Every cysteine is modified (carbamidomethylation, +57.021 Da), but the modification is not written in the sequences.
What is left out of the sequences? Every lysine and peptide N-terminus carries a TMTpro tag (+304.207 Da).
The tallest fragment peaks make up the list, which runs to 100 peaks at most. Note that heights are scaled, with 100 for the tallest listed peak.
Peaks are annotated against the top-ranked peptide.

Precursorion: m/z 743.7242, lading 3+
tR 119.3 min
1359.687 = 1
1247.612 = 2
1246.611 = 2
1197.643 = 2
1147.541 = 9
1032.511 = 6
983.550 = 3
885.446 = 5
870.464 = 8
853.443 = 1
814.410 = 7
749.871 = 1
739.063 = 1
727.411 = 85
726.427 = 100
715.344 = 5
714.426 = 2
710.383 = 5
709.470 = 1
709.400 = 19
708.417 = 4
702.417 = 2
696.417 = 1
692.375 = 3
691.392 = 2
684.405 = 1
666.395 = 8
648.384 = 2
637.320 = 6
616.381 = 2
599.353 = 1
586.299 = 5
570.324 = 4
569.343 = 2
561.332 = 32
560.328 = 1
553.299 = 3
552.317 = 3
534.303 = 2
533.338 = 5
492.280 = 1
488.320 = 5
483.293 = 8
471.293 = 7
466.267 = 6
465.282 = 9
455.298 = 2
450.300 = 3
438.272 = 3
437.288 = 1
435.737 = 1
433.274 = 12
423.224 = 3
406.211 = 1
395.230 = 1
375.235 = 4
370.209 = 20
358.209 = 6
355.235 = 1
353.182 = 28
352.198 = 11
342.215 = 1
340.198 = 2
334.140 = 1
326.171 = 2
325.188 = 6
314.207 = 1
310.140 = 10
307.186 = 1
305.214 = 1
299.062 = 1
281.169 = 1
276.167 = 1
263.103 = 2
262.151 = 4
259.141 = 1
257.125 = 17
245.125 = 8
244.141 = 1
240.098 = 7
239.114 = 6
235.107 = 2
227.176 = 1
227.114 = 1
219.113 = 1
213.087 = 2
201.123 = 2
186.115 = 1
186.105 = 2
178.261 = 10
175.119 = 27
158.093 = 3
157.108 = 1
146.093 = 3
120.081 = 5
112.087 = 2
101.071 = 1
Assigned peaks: y(1) +R 175.119, y(2) +T 276.167, y(4) +YF 586.299, y(5) +E 715.344, y(6) +V 814.410, y(7) +A 885.446, y(8) +F 1032.511, y(9) +D 1147.541, y(10) +V 1246.611, y(11) +L 1359.687, b(1) +Q 433.274, b(2) +Q 561.332, b(5) +PPD 870.464, b(6) +L 983.550, b(8) +VD 1197.643, y(1)-H2O 157.108, y(1)-NH3 158.093, y(2)-NH3 259.141, y(3)-NH3 406.211, b(5)-NH3 853.443, a(2) 533.338, internal-PPD 310.140, internal-PDL 326.171, internal-DFA 334.140, internal-PPDL 423.224, internal-PPDLVD 637.320, Q immonium 101.071, R-NH3 immonium 112.087, F immonium 120.081, intact tag 305.214, y(10) M+1 1247.612
Putative peptide: QQPPDLVDFAVEYFTR
Estimated probability: 99%
Competing matches: none close
Elemental formula: C97[13C]7H154N22[15N]2O30 | Error: +3.1 ppm | Backbone bonds with an ion: 12 of 15 | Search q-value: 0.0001 | Protein: cAMP-dependent protein kinase type II-alpha regulatory subunit (Prkar2a, P12367) | Neutral mass: 2228.151 Da

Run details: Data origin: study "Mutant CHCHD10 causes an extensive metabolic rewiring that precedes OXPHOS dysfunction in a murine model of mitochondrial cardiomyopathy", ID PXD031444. This sample is of Mus musculus origin. The sample: material: heart. Protease used: trypsin. Fragmentation was carried out by HCD, with Orbitrap Fusion Lumos as the instrument.